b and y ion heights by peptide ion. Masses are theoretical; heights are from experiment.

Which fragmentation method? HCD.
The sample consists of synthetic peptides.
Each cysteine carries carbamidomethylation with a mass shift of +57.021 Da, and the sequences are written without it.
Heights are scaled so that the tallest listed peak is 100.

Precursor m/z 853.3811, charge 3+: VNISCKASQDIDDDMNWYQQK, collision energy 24
147.113 26 y1
214.119 100 b2
275.171 18 y2
327.203 18 b3
403.230 31 y3
414.235 11 b4
552.261 53 b10 2+
566.293 58 y4
608.803 9 b11 2+
666.317 12 b12 2+
671.772 8 y10 2+
752.373 44 y5
773.397 15 b7
781.344 27 b14 2+
860.429 8 b8
866.416 64 y6
903.885 10 b16 2+
988.488 12 b9
992.939 11 y16 2+
996.925 22 b17 2+
997.456 36 y7
1072.954 15 y17 2+
1103.515 45 b10
1112.483 21 y8
1116.470 90 y18 2+
1173.012 46 y19 2+
1206.515 8 b20 2+
1216.599 16 b11
1227.510 28 y9
1230.034 15 y20 2+
1331.626 14 b12
1342.537 70 y10

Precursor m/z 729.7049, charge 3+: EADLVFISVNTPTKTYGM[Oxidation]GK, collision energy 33
147.113 27 y1
201.087 9 b2
204.134 20 y2
316.114 100 b3
408.191 7 y4
429.198 25 b4
499.752 10 y9 2+
550.276 8 y10 2+
571.254 14 y5
607.298 22 y11 2+
656.832 20 y12 2+
672.302 21 y6
700.348 82 y13 2+
756.890 43 y14 2+
800.397 9 y7
830.424 66 y15 2+
879.958 20 y16 2+
998.498 81 y9
1099.545 16 y10
1213.588 35 y11
1399.689 20 y13

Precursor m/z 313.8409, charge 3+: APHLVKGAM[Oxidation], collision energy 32
166.053 64 y1
169.097 9 b2
237.090 21 y2
294.112 29 y3
306.156 26 b3
352.216 5 b7 2+
386.213 69 y7 2+
419.240 5 b4
422.207 100 y4
434.739 5 y8 2+
521.275 65 y5
634.359 59 y6
703.425 4 b7
771.418 10 y7

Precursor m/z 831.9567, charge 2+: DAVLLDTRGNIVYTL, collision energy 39
132.102 20 y1
187.071 67 b2
233.150 48 y2
286.140 100 b3
396.213 9 y3
399.224 21 b4
512.308 7 b5
728.383 6 b7
941.505 8 b9
1036.579 17 y9
1055.548 53 b10
1151.605 17 y10
1168.632 35 b11
1264.690 10 y11
1267.700 24 b12
1377.774 9 y12

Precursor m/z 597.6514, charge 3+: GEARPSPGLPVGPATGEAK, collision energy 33
147.113 11 y1
187.071 5 b2
218.150 13 y2
256.135 2 b5 2+
258.108 2 b3
337.179 8 y7 2+
347.193 2 y3
365.690 3 y8 2+
376.688 5 b8 2+
404.214 9 y4
414.210 7 b4
415.224 4 y9 2+
433.230 12 b9 2+
463.751 57 y10 2+
481.756 18 b10 2+
505.262 14 y5
511.262 2 b5
531.291 2 b11 2+
559.801 2 b12 2+
576.299 9 y6
673.352 38 y7
695.347 2 b7
730.373 100 y8
752.369 53 b8
829.441 26 y9
865.453 86 b9
867.463 6 y18 2+
926.494 40 y10
1061.574 3 b11
1118.595 3 b12